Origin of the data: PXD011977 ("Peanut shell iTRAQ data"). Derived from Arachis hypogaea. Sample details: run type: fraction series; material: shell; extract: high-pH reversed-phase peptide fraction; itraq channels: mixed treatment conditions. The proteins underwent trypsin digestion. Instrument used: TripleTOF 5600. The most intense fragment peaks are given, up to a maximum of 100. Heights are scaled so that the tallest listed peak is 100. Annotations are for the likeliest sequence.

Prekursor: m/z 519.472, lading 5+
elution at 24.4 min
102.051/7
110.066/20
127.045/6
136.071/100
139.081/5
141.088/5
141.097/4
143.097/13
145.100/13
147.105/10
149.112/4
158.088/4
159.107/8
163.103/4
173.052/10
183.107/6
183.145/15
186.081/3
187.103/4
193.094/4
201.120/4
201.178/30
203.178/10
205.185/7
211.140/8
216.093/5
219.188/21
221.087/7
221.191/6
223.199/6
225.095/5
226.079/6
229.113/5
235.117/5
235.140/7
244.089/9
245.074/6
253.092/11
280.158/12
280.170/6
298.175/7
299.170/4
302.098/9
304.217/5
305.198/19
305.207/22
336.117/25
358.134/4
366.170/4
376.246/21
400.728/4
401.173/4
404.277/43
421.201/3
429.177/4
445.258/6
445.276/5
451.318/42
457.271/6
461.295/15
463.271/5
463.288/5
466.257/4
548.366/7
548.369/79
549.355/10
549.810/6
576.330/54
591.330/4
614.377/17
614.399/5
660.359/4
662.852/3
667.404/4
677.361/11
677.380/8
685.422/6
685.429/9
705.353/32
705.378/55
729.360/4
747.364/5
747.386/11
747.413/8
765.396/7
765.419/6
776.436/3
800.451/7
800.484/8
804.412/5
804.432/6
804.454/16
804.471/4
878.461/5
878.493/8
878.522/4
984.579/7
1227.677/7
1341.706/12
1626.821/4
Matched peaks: int NAL 299.17, int GDE 302.10, int YGD 336.12, int NEN 358.13, y4^2 400.73, b1 404.28, y1 451.32, y5^2 457.27, b2 461.30, y2 548.37, y7^2 549.81, b3 576.33, y9-NH3^2 662.85, y3 685.43, b4 705.38, a5 776.44, y4 800.45, b5 804.43, y6 984.58, y8 1227.68, y9 1341.71, y12 1626.82
Suggested sequence: (+304.21)-VGDEVYGDINENALDHPK(+304.21)
Certainty: 99%
Modifications: an iTRAQ 8-plex tag on the N-terminus and an iTRAQ 8-plex tag on K18
Molecular formula: C99[13C]14H177N29[15N]2O38
From protein: Enoyl reductase (ER) domain-containing protein (Ahy_B06g085054, A0A444YTE4)
Position in protein: 92-109
Taxon: Arachis hypogaea
Measured neutral mass: 2592.324 Da
Order not shown by the fragments: G7-I9